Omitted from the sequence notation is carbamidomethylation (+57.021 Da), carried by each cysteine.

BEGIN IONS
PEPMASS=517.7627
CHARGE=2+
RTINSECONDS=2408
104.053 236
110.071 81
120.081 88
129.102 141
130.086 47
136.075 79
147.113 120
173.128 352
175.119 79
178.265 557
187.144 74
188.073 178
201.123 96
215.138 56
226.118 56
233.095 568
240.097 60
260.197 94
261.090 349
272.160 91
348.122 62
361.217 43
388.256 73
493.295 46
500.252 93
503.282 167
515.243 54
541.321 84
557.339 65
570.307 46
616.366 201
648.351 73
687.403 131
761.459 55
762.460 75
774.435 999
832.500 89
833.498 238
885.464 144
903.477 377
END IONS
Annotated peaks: imm(M) 104.05; y1-H2O 129.10; y1-NH3 130.09; y1 147.11; a2 233.10; y2 260.20; b2 261.09; internal-SAL 272.16; b3 348.12; y3 388.26; y4 503.28; y5 616.37; y6 687.40; y7 774.44; y8-H2O 885.46; y8 903.48
Interpretation: MESALDQLK
Conf.: 0.99
Also possible: none close
Chemical formula: C43H75N11O16S
Intensity explained: 58%
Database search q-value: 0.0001
From protein: Transaldolase (TALDO1, A0A096N709)

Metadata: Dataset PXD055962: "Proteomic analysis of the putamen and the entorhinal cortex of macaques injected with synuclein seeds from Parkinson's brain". Putamen and entorhinal cortex patches lysed in RIPA; 5 µg protein short SDS-PAGE, in-gel trypsin digestion, peptide extraction; label-free LC-MS/MS on Orbitrap Fusion Lumos. Digest: trypsin. Tandem mass spectra were obtained on Orbitrap Fusion Lumos by means of HCD fragmentation.